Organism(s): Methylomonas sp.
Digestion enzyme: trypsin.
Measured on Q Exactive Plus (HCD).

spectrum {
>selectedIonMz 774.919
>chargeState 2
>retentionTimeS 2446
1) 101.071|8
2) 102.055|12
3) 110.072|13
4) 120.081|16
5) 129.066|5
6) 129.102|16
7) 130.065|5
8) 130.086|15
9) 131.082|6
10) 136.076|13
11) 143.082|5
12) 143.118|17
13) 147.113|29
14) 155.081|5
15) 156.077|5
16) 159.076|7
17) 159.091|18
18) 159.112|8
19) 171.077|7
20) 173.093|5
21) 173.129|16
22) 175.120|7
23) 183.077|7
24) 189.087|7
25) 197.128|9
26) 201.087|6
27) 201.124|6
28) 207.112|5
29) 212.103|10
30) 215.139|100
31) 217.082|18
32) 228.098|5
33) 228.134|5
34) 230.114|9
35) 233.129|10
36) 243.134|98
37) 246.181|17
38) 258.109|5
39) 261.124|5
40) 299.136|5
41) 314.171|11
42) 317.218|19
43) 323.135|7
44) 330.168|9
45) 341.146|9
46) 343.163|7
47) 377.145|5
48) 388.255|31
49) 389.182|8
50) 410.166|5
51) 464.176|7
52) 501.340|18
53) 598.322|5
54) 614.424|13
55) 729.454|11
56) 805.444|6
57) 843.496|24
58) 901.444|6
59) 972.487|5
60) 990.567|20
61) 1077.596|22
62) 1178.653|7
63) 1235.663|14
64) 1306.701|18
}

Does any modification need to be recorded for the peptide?
Nope.

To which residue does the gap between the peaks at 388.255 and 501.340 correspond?
Gap: 113.085 | Match: leucine or isoleucine (L/I) | Residue mass: 113.084

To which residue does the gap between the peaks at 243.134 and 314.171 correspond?
Measured gap 71.037 versus residue mass 71.037: a match to alanine (A).

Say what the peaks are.
147.113 y1
246.181 y2
317.218 y3
388.255 y4
501.340 y5
614.424 y6
729.454 y7
843.496 y8
990.567 y9
1077.596 y10
1235.663 y12
1306.701 y13
243.134 b2
314.171 b3
129.102 y1-H2O
130.086 y1-NH3
215.139 a2
101.071 int(AG-CO)
129.066 int(AG)
131.082 int(GT-CO)
143.082 int(AA)
159.076 int(GT)
171.077 int(TS-H2O)
173.093 int(EA-CO)
183.077 int(EA-H2O)
189.087 int(TS)
201.087 int(EA)
212.103 int(AGT-H2O)
230.114 int(AGT)
258.109 int(EAG)
343.163 int(NDL)
377.145 int(FND)
464.176 int(SFND)
102.055 imm(E)
120.081 imm(F)

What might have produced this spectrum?
  IEAGTSFNDLLAAVK [99%]

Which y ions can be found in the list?
y1, y2, y3, y4, y5, y6, y7, y8, y9, y10, y12 and y13.

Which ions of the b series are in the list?
b2 and b3.

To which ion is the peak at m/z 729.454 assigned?
The signal at m/z 729.454 corresponds to y7, namely the last 7 residues (DLLAAVK), charge 1+.